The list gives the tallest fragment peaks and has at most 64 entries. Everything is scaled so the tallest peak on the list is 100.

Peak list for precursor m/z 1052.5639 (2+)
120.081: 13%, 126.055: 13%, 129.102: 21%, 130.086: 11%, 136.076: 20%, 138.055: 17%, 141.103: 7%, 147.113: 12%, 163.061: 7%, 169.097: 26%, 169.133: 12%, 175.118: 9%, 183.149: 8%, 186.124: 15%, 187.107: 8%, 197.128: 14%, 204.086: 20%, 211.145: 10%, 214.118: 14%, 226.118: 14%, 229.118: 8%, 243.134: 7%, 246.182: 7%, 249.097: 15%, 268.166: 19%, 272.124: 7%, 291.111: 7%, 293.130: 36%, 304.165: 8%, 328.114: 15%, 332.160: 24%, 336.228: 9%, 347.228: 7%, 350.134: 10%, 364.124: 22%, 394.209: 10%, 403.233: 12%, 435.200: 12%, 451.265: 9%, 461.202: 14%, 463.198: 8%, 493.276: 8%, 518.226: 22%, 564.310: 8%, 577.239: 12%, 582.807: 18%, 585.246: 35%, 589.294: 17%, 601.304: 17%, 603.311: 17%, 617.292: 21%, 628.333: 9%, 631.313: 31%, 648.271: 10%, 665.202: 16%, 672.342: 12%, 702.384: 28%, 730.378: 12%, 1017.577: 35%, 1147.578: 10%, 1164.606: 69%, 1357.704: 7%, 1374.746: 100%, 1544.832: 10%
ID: VPAYEGIPIPPAQVAPQNSR (very likely)
Formula: C95H150N26O28; Intensity explained: 46%; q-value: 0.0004; Precursor neutral mass: 2103.113 Da; Order not shown by the fragments: V1-P2, Y4-E5, P8-I9, P10-V14, P16-S19
Peak identities:
ion	m/z
y1	175.118
y5	601.304
y6	672.342
y11	1164.606
y11(2+)	582.807
y13	1374.746
y15	1544.832
b2	197.128
b3	268.166
b6	617.292
b7	730.378
y11-NH3	1147.578
y13-NH3	1357.704
a2	169.133
a6	589.294
a7	702.384
internal PAY	332.160
internal YEG	350.134
internal PPAQ	394.209
internal PAYE	461.202
internal PPAQV	493.276
internal PAYEG	518.226
internal PPAQVA	564.310
Imm-Y	136.076

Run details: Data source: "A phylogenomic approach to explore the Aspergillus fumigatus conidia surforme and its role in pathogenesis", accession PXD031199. The sample: material: conidial surface peptides (trypsin shaving); medium: potato dextrose agar. Enzyme used for proteolysis: trypsin. The spectra were recorded on Q Exactive HF.